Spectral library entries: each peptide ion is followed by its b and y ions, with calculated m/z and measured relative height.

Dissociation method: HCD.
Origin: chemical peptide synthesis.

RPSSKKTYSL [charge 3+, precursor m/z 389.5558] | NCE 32
132.1019 (1000) (y1);
219.1339 (460) (y2);
254.1611 (280) (b2);
278.6637 (20) (b5^2);
341.1932 (190) (b3);
342.7112 (260) (b6^2);
370.2211 (20) (y6^2);
393.2350 (210) (b7^2);
413.7371 (50) (y7^2);
428.2252 (330) (b4);
457.2531 (70) (y8^2);
474.7667 (250) (b8^2);
518.2827 (430) (b9^2);
556.3202 (450) (b5);
611.3399 (130) (y5);
684.4152 (290) (b6);
739.4349 (20) (y6);
785.4628 (50) (b7);
826.4669 (20) (y7)

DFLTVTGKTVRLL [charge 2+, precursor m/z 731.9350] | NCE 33
132.1019 (40) (y1);
245.1860 (40) (y2);
263.1026 (1000) (b2);
365.2527 (10) (y6^2);
376.1867 (350) (b3);
393.7634 (30) (y7^2);
401.2871 (70) (y3);
444.2873 (220) (y8^2);
477.2344 (300) (b4);
493.8215 (140) (y9^2);
500.3555 (70) (y4);
544.3453 (320) (y10^2);
576.3028 (30) (b5);
600.8873 (250) (y11^2);
601.4032 (330) (y5);
609.8457 (70) (b11^2);
666.3877 (30) (b12^2);
674.4216 (70) (y12^2);
677.3505 (20) (b6);
729.4981 (120) (y6);
786.5196 (500) (y7);
887.5673 (970) (y8);
986.6357 (360) (y9);
1087.6833 (460) (y10);
1200.7675 (70) (y11)

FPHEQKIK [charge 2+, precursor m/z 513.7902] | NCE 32
147.1128 (240) (y1);
245.1284 (90) (b2);
260.1969 (70) (y2);
382.1874 (40) (b3);
384.1954 (20) (b6^2);
388.2918 (20) (y3);
391.7296 (1000) (y6^2);
440.2560 (640) (y7^2);
511.2299 (30) (b4);
516.3504 (70) (y4);
639.2885 (30) (b5);
645.3930 (200) (y5);
767.3835 (60) (b6);
782.4519 (330) (y6);
879.5047 (90) (y7);
880.4676 (60) (b7)

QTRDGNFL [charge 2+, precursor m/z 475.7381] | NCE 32
132.1019 (380) (y1);
279.1703 (160) (y2);
336.6566 (40) (b6^2);
386.2146 (40) (b3);
410.1908 (120) (b7^2);
558.2631 (90) (b5);
672.3060 (1000) (b6);
721.3628 (90) (y6);
819.3744 (230) (b7);
822.4105 (90) (y7)